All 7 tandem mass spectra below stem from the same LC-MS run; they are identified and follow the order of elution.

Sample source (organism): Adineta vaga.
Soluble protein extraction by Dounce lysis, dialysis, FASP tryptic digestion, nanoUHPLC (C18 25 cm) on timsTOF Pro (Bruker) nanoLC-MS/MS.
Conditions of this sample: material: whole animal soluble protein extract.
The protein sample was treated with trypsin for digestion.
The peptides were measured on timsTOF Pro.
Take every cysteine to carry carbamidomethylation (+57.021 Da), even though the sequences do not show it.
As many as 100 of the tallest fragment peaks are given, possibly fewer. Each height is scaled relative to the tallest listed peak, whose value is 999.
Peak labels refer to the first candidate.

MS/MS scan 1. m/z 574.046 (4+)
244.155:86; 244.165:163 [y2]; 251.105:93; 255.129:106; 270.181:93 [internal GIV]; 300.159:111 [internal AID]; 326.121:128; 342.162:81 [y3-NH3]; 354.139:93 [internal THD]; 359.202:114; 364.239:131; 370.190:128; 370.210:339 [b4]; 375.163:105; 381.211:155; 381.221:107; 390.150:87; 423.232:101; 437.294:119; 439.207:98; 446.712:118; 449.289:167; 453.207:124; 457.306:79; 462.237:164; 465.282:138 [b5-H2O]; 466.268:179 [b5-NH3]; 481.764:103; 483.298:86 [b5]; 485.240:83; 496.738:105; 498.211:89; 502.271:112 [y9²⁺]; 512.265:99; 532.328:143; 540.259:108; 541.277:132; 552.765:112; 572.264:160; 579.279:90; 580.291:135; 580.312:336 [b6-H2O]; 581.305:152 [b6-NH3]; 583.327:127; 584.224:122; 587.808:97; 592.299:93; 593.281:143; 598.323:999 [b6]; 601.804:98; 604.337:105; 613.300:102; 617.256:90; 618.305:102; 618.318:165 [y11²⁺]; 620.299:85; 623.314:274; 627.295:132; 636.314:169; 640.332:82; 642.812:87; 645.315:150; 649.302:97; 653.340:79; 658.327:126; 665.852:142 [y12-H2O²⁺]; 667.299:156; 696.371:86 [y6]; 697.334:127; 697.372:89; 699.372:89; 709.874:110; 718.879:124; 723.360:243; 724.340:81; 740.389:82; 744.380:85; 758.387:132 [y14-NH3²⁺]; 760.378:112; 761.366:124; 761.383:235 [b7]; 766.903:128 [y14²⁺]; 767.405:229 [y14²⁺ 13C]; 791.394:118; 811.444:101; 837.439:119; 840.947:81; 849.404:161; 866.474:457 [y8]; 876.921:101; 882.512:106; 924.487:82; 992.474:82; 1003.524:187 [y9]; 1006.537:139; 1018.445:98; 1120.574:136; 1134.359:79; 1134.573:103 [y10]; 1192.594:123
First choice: QGIAIDYPSLTMHGIVTHDPK - very strong

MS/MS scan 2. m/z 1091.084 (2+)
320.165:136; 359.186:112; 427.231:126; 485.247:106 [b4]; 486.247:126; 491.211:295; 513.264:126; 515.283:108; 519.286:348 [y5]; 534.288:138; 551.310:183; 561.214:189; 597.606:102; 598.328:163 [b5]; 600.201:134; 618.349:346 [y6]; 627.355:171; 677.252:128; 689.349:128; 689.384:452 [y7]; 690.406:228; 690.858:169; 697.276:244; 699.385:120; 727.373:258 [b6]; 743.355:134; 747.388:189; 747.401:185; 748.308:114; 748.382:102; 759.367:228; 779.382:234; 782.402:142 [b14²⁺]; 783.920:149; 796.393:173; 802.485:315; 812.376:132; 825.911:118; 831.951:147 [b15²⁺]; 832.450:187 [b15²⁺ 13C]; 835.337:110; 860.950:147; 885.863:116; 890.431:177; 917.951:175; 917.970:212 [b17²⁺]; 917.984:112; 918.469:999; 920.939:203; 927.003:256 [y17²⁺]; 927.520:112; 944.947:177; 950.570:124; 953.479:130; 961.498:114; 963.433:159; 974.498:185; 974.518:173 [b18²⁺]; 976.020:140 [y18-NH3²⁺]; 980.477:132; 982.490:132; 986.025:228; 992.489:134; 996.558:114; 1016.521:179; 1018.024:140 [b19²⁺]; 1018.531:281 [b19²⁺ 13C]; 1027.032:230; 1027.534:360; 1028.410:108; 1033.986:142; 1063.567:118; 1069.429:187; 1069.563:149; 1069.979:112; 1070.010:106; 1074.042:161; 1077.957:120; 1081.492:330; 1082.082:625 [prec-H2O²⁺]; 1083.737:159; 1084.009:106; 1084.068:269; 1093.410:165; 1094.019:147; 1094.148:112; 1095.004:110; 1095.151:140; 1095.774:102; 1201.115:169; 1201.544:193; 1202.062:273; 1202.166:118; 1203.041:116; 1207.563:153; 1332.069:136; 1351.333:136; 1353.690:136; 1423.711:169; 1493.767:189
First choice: VNDRLETSVEHVLAVGDISK - very strong

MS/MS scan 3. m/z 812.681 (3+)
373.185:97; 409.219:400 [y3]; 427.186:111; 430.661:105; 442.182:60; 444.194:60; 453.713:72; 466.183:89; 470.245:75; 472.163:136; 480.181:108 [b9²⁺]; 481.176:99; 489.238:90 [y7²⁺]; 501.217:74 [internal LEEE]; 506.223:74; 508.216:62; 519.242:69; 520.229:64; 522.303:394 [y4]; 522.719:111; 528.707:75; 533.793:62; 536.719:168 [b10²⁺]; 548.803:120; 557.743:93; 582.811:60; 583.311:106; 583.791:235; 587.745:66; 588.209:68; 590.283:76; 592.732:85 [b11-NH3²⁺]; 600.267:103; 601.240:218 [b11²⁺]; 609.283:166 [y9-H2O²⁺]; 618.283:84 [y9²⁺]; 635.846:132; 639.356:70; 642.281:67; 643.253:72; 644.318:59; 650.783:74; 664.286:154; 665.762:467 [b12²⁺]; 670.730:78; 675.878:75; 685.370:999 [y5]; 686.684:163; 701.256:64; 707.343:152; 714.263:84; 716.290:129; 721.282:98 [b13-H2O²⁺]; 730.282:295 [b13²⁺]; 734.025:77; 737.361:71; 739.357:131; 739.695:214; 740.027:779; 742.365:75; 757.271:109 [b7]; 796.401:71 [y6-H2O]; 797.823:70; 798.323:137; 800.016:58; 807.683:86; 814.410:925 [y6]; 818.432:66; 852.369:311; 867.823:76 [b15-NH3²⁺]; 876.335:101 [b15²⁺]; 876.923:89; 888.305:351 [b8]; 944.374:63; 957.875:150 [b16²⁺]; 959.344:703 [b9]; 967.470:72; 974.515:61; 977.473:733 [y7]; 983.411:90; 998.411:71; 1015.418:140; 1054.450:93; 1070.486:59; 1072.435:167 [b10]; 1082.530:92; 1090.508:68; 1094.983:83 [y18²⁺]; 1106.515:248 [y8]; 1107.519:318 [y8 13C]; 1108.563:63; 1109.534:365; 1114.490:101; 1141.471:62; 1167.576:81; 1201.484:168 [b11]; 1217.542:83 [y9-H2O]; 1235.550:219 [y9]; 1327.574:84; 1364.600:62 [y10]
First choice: SCNSHNGMALEEEYEYLSFR - very strong

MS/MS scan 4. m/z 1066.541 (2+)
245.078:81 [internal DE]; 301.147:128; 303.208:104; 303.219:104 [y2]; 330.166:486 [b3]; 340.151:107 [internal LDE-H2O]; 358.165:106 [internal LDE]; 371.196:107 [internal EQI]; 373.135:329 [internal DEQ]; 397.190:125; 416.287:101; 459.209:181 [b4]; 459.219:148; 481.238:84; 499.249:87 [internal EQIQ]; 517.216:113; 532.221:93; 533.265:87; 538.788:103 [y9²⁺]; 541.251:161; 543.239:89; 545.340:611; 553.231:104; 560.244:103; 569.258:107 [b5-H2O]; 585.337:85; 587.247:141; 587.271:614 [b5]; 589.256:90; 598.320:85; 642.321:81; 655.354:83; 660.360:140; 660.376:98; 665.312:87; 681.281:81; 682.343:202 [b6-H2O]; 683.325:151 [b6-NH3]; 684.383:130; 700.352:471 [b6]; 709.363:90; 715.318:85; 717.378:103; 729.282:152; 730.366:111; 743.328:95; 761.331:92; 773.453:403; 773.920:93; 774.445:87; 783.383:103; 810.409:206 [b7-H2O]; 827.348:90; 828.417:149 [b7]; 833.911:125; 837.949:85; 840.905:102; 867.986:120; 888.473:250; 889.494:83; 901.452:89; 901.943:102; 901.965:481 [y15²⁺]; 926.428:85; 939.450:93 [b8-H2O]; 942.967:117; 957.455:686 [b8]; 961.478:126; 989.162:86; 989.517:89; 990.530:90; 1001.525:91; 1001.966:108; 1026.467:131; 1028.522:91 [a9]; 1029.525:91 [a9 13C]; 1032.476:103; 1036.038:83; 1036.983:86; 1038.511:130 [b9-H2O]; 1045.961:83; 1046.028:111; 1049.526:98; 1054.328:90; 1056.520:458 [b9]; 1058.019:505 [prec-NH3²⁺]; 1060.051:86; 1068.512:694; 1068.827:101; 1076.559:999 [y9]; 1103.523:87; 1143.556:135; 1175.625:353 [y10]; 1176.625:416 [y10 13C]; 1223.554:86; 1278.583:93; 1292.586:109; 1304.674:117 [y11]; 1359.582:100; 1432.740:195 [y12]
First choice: TLDEQIQEVTTDIDEVKR - strong

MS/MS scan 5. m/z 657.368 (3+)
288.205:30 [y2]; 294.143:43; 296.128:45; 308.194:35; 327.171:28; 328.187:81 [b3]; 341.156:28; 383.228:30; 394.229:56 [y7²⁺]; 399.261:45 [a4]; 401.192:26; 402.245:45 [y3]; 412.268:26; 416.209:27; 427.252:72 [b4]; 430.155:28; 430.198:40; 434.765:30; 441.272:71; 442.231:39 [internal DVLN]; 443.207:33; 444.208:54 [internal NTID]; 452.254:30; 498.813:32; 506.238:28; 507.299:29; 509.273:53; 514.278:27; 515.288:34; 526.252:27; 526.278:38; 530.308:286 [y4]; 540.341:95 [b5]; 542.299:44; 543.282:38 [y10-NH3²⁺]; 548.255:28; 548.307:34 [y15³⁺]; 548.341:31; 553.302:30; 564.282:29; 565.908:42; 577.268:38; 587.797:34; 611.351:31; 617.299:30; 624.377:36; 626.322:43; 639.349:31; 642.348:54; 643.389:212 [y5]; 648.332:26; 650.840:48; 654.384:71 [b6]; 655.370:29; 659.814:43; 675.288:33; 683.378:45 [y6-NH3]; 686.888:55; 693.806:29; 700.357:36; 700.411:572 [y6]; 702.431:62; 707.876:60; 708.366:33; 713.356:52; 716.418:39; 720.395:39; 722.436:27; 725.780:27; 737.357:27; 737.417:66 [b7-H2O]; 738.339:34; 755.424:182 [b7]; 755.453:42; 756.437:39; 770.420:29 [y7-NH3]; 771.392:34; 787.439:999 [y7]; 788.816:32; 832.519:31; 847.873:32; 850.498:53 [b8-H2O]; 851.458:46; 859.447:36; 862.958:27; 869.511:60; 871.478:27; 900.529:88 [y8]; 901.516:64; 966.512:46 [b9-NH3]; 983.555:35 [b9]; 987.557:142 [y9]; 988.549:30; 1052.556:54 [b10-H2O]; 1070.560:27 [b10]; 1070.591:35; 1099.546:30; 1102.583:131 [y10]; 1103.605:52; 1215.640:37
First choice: IVDVLNTIDSLSGLQNIR - very strong

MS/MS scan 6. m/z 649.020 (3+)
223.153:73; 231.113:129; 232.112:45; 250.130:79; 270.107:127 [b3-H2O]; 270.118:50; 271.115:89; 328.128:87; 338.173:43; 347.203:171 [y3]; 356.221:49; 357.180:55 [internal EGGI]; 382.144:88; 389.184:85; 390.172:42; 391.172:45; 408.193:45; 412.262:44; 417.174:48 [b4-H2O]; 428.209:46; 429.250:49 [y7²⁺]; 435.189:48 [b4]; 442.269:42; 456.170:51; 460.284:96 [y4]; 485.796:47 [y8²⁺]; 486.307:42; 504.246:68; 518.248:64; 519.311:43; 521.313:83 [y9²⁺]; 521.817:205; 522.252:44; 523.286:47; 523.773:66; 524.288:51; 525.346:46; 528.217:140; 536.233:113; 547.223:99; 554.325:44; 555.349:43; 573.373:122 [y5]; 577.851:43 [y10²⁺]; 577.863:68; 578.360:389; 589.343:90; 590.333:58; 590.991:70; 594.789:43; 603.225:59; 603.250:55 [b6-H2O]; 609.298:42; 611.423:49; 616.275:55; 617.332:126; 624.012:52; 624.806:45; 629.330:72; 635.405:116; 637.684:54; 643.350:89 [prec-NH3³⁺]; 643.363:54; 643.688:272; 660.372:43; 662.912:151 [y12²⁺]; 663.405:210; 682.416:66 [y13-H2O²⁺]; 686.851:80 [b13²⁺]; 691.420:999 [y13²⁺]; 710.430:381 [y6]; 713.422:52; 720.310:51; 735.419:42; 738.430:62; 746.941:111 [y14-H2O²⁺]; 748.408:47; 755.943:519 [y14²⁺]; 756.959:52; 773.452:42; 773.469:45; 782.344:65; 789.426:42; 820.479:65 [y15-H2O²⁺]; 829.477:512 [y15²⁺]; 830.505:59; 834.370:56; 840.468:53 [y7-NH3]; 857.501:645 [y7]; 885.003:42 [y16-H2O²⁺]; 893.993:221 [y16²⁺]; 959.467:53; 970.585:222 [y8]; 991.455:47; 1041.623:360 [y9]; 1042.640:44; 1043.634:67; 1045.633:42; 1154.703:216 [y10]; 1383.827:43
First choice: GTEFEGGIIALFHLLATR - very strong

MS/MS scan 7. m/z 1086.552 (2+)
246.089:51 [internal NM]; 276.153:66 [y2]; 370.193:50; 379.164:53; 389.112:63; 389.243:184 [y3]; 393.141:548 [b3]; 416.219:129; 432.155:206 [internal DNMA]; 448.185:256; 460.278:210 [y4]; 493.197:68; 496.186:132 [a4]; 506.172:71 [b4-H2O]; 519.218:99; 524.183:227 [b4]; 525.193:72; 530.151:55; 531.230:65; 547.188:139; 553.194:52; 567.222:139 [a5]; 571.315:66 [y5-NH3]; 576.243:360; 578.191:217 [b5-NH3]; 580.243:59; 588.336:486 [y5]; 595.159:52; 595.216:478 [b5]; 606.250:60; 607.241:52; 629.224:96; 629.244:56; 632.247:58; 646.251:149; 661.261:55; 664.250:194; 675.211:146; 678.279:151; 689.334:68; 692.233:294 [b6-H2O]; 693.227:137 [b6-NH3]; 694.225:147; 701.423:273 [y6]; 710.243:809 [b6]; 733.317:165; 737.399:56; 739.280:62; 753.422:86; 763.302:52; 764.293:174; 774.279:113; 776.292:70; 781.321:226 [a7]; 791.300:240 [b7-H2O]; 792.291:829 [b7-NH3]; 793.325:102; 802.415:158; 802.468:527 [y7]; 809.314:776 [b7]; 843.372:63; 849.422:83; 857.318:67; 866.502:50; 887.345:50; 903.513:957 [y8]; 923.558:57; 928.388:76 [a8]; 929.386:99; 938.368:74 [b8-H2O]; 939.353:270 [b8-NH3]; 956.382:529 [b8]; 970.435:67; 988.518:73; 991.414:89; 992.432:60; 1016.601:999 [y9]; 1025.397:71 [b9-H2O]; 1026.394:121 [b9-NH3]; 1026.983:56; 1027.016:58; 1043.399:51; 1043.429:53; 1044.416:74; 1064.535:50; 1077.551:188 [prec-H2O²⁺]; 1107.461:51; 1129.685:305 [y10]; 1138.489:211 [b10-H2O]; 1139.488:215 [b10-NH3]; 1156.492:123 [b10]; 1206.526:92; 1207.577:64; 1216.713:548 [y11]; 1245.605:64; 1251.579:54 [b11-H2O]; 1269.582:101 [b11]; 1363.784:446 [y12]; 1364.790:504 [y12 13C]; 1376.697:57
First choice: YDNMADVFSIITTLQALEK - very strong
Probable co-eluting peptide: NYDGDVQSDIVAQGYGSLGLMSSVLICPDGK [z=3] - 576.243 is y5 | 689.334 is y6 | 802.415 is y7 | 988.518 is y9 | 1107.461 is b10 | 1206.526 is b11 | 1376.697 is y13